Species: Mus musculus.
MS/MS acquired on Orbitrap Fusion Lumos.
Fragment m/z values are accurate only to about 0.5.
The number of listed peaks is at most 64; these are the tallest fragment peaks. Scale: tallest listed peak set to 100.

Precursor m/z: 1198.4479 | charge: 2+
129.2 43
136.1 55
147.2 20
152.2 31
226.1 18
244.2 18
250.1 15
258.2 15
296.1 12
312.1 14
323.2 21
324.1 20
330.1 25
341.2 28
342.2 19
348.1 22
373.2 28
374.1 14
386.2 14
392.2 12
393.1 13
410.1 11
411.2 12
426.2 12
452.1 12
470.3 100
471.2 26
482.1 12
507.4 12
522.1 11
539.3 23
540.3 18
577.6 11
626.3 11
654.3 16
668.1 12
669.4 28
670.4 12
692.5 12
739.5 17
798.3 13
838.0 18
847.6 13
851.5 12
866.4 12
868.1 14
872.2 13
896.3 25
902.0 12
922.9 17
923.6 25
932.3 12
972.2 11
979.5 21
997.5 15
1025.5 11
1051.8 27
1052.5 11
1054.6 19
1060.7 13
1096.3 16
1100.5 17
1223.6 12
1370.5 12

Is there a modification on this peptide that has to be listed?
Yes. On the peptide: phosphorylation on T3, phosphorylation on S5 and phosphorylation on S15.

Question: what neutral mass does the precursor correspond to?
2394.881 Da, which is the difference m/z − 1.00728 multiplied by 2.

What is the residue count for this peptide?
Its length is 19 residues.

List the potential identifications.
EKT[Phospho]PS[Phospho]PKEEDEEAES[Phospho]PPEK
Posterior probability: 99%

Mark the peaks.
[(147.2, "y(1)"), (373.2, "y(3)"), (470.3, "y(4)"), (847.6, "y(14)++"), (979.5, "y(16)++"), (258.2, "b(2)"), (129.2, "y(1)-H2O"), (539.3, "y(5)-H3PO4"), (739.5, "y(7)-H3PO4"), (997.5, "y(9)-H3PO4"), (1370.5, "y(12)-H3PO4"), (341.2, "b(3)-H3PO4"), (411.2, "a(3)"), (471.2, "y(4) isotope")]

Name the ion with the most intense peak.
The peak at m/z 470.3 comes from y(4), that is, the last 4 residues (PPEK), charge 1+.

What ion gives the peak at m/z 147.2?
The ion observed at m/z 147.2 is y(1). It represents the last residue (K), charge 1+.